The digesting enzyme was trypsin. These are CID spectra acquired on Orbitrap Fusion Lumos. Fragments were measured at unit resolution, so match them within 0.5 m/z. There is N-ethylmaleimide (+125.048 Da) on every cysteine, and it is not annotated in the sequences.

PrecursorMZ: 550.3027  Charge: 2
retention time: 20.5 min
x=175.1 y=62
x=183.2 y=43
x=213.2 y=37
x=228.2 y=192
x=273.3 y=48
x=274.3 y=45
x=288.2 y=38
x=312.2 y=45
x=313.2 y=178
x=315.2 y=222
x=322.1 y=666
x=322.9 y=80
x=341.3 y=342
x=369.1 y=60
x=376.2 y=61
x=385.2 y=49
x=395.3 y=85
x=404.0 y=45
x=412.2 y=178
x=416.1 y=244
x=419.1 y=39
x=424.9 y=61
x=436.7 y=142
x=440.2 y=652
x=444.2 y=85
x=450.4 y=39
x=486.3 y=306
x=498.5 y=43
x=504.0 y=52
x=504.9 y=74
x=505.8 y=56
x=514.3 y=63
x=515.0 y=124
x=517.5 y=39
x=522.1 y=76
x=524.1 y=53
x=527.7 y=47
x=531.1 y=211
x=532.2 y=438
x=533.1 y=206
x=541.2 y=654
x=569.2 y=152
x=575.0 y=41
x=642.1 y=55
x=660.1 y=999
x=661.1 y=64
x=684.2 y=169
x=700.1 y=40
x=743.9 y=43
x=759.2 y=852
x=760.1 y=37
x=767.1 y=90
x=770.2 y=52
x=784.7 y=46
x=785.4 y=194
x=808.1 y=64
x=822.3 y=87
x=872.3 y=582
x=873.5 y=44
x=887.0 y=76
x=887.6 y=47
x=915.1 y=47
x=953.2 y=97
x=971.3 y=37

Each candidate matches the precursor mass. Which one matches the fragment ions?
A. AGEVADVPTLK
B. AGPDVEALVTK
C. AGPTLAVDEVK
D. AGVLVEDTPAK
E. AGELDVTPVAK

Answer: D
b and y ions matched: 6 for A, 10 for B, 6 for C, 17 for D and 4 for E.

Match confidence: firm, 99%
Ion assignments: 228.2: b3, 313.2: a4, 315.2: y3, 341.3: b4, 412.2: a5, 416.1: y4, 436.7: y8^2, 440.2: b5, 486.3: y9^2, 515.0: y10^2, 531.1: y5, 541.2: prec-H2O^2, 569.2: b6, 660.1: y6, 661.1: y6+i, 684.2: b7, 759.2: y7, 760.1: y7+i, 785.4: b8, 872.3: y8, 953.2: b10